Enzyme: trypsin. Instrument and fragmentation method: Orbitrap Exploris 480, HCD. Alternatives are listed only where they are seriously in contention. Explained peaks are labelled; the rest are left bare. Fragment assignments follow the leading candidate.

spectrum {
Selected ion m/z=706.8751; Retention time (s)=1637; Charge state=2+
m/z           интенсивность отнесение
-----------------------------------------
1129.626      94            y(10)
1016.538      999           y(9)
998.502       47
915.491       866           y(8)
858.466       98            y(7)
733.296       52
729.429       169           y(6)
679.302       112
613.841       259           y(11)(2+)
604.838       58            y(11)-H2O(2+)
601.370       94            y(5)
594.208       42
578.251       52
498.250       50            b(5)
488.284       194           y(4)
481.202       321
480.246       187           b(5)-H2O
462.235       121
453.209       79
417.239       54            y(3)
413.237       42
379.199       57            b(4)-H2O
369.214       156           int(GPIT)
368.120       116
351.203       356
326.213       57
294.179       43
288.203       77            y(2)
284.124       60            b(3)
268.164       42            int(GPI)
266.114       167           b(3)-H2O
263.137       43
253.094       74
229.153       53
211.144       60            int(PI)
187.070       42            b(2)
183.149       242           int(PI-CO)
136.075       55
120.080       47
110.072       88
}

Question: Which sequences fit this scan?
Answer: EGPITGEQIAERL
Estimated confidence: almost certain, 99%

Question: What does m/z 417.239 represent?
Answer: The peak at m/z 417.239 is the ion y(3), which here means the last 3 residues (ERL), charge 1+.

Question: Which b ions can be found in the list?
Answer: b2, b3 and b5.

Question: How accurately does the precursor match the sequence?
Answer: Since the calculated m/z is 706.8726, the error works out to +3.5 ppm.